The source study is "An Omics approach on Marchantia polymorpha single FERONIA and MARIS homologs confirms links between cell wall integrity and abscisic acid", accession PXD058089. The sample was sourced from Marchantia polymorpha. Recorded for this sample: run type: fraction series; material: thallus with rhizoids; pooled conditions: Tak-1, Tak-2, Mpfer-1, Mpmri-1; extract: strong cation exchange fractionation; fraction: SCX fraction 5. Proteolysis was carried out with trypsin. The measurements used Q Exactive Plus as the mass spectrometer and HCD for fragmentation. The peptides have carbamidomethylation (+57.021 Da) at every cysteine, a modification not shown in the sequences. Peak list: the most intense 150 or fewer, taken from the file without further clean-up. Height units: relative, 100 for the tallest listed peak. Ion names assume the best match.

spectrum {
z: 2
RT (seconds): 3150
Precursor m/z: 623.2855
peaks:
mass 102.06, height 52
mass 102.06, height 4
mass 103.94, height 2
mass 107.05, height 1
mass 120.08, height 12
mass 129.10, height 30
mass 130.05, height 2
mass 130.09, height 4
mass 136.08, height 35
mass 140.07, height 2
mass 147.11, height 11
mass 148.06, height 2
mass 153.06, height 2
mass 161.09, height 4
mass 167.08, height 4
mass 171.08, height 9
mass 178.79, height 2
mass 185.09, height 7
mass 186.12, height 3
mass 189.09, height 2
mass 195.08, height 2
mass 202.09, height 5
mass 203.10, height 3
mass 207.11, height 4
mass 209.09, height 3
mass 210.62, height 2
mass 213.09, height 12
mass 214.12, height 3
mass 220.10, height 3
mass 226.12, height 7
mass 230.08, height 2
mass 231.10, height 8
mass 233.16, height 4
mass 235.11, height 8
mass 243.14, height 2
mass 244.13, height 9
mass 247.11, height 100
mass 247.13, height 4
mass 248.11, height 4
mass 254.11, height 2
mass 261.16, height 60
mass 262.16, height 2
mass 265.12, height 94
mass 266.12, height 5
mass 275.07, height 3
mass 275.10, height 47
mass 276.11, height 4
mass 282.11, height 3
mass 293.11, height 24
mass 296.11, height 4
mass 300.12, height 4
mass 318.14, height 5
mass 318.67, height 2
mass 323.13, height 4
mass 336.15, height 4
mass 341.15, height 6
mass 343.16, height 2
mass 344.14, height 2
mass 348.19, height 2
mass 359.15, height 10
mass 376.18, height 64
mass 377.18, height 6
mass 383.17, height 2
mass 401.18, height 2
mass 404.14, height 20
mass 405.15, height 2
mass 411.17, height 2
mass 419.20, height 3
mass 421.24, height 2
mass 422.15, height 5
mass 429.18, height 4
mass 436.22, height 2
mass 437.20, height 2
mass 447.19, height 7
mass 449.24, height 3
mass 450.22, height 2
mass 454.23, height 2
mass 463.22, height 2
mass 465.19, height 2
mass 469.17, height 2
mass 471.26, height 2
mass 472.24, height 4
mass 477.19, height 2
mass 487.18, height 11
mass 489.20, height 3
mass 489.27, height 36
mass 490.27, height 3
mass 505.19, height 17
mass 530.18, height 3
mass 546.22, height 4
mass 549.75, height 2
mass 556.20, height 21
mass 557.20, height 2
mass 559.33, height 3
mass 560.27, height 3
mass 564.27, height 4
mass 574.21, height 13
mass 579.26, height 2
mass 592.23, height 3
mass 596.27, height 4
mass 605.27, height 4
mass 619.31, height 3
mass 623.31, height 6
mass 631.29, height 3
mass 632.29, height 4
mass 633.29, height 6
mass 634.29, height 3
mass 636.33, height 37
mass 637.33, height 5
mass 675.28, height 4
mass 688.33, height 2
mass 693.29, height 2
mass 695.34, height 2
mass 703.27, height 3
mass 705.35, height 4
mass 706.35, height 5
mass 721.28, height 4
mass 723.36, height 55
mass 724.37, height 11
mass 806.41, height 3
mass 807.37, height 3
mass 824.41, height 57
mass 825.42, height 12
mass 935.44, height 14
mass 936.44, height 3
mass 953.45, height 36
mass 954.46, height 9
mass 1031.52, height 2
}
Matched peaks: 147.11 -> y1, 261.16 -> y2, 376.18 -> y3, 489.27 -> y4, 636.33 -> y5, 318.67 -> y5++, 723.36 -> y6, 824.41 -> y7, 953.45 -> y8, 293.11 -> b2, 422.15 -> b3, 129.10 -> y1-H2O, 130.09 -> y1-NH3, 243.14 -> y2-H2O, 244.13 -> y2-NH3, 359.15 -> y3-NH3, 471.26 -> y4-H2O, 472.24 -> y4-NH3, 619.31 -> y5-NH3, 705.35 -> y6-H2O, 706.35 -> y6-NH3, 806.41 -> y7-H2O, 935.44 -> y8-H2O, 549.75 -> y9-H2O++, 275.10 -> b2-H2O, 404.14 -> b3-H2O, 505.19 -> b4-H2O, 592.23 -> b5-H2O, 102.06 -> a1, 265.12 -> a2, 161.09 -> internal-TS-CO, 171.08 -> internal-TS-H2O, 189.09 -> internal-TS, 203.10 -> internal-ET-CO, 207.11 -> internal-SF-CO, 213.09 -> internal-ET-H2O, 230.08 -> internal-DN, 231.10 -> internal-ET, 235.11 -> internal-SF, 318.14 -> internal-TSF-H2O, 336.15 -> internal-TSF, 343.16 -> internal-IDN, 449.24 -> internal-TSFI, 463.22 -> internal-SFID, 465.19 -> internal-ETSF, 120.08 -> immonium F, 136.08 -> immonium Y, 262.16 -> y2 isotope, 266.12 -> a2 isotope, 276.11 -> b2-H2O isotope, 377.18 -> y3 isotope, 405.15 -> b3-H2O isotope, 490.27 -> y4 isotope, 637.33 -> y5 isotope, 724.37 -> y6 isotope, 825.42 -> y7 isotope, 936.44 -> y8-H2O isotope, 954.46 -> y8 isotope
Candidate peptides:
1. EYETSFIDNK - confident
Bond coverage: 8 of 9 | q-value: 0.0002 | Protein: Uncharacterized protein (AXG93_399s1250, A0A176WL04) | Taxon: Marchantia polymorpha | Observed mass: 1244.556 Da | Residues the ladder does not order: E1-Y2